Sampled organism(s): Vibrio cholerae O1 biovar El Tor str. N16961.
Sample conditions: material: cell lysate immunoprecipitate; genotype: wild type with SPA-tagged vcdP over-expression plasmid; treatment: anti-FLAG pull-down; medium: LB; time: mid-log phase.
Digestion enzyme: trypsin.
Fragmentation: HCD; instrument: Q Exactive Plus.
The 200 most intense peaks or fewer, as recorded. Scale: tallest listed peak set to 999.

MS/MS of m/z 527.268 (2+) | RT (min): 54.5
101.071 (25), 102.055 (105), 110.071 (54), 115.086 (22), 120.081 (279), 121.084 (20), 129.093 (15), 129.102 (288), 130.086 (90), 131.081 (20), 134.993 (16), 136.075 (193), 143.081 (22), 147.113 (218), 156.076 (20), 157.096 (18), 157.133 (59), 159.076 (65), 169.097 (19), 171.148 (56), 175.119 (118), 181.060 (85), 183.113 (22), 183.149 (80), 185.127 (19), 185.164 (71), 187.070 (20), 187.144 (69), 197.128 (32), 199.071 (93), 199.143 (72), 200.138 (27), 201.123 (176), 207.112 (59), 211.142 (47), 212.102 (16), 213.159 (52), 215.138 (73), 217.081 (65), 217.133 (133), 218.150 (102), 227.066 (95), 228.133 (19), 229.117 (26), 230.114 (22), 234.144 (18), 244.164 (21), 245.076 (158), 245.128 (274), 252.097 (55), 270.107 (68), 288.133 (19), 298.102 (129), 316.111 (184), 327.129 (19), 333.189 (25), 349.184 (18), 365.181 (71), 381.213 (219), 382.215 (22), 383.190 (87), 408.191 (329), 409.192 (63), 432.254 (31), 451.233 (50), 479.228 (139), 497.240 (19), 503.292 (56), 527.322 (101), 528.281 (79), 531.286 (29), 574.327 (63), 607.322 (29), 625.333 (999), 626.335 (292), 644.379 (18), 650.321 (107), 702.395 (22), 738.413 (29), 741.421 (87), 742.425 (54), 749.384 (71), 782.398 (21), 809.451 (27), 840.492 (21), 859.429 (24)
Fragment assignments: 147.113 = y1, 218.150 = y2, 381.213 = y3, 625.333 = y5, 738.413 = y6, 809.451 = y7, 245.076 = b2, 316.111 = b3, 129.102 = y1-18, 130.086 = y1-17, 200.138 = y2-18, 201.123 = y2-17, 227.066 = b2-18, 298.102 = b3-18, 102.055 = a1, 217.081 = a2, 157.133 = AI-28 internal, 159.076 = DA-28 internal, 183.149 = IP-28 internal, 185.127 = AI internal, 187.070 = DA internal, 211.142 = IP internal, 217.133 = PF-28 internal, 245.128 = PF internal, 408.191 = PFY internal, 479.228 = PFYA internal, 120.081 = immonium F, 136.075 = immonium Y, 121.084 = immonium F+i, 382.215 = y3+i, 409.192 = PFY internal+i, 626.335 = y5+i
Sequences that fit:
- EDAIPFYAK (0.99)
Chemical formula: C50H72N10O15 | Theoretical neutral mass: 1052.5179 Da | Intensity explained: 67% | From protein: N-acetyltransferase domain-containing protein (VC_2740, Q9KNJ8) | Protein's organism: Vibrio cholerae